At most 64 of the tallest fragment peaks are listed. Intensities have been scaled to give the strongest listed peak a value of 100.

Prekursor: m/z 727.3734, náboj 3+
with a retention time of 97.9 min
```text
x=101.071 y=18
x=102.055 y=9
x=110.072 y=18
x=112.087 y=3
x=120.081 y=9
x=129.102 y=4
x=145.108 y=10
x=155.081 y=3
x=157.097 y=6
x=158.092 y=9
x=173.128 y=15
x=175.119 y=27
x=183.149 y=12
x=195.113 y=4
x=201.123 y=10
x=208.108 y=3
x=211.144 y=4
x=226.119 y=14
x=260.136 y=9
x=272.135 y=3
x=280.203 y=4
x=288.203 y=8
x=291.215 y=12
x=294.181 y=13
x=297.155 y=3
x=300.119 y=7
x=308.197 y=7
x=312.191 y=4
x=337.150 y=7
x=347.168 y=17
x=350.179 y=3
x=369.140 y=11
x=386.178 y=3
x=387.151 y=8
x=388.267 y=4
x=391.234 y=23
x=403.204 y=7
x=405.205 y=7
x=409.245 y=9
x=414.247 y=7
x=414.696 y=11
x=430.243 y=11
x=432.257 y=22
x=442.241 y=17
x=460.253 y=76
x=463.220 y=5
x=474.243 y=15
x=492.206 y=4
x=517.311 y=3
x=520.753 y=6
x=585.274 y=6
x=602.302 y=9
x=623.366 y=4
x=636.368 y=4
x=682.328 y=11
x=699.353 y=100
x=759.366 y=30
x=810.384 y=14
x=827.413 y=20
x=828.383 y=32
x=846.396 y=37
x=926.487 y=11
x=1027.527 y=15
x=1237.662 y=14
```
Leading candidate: (+144.10)-DSLPSDSPPITVQPQANNR
Estimated probability: 0.99
Modifications: an iTRAQ 4-plex tag on the N-terminus
Formula: C89[13C]3H150N27[15N]O33
Calculated monoisotopic mass: 2179.0991 Da
Backbone bonds with an ion: 14 of 18
From protein: Late secretory pathway protein AVL9 homolog (Avl9, Q80U56)
Taxon: Mus musculus
Peaks accounted for: 175.119 is y1, 403.204 is y3, 474.243 is y4, 602.302 is y5, 699.353 is y6, 350.179 is y6(2+), 827.413 is y7, 926.487 is y8, 1027.527 is y9, 1237.662 is y11, 260.136 is b1, 347.168 is b2, 460.253 is b3, 759.366 is b6, 846.396 is b7, 158.092 is y1-17, 272.135 is y2-17, 386.178 is y3-17, 585.274 is y5-17, 682.328 is y6-17, 810.384 is y7-17, 442.241 is b3-18, 828.383 is b7-18, 432.257 is a3, 173.128 is int SL-28, 183.149 is int LP-28, 195.113 is int PP, 201.123 is int SL, 211.144 is int LP, 226.119 is int QP, 294.181 is int PIT-18, 297.155 is int PQA, 300.119 is int PSD, 308.197 is int PPI, 312.191 is int PIT, 387.151 is int PSDS, 409.245 is int PPIT, 636.368 is int PPITVQ, 101.071 is Imm-Q, 112.087 is Imm-R-17, 145.108 is intact tag

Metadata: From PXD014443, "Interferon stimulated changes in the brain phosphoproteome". The sample analysed here came from Mus musculus. Experimental condition: material: primary astrocytes; extract: singly phosphorylated peptides; fraction: 2. Protease for the digest: trypsin. These spectra were measured on Q Exactive.